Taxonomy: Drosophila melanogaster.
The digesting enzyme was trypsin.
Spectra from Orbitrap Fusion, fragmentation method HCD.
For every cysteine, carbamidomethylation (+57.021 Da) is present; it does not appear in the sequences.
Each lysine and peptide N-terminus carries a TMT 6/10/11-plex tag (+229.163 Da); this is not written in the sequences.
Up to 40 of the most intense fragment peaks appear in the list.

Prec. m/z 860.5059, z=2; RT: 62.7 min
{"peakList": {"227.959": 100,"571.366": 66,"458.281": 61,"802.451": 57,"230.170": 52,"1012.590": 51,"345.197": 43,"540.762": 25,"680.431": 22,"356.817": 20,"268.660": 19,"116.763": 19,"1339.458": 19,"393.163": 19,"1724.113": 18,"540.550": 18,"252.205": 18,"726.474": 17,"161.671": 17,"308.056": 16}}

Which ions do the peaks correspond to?
802.451  y5
1012.590  y7 +PL
345.197  b1 +D
458.281  b2 +L
571.366  b3 +L
230.170  whole tag

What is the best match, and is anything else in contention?
DLLHPLPAEEK (confidence 99%)

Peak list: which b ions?
b1, b2 and b3.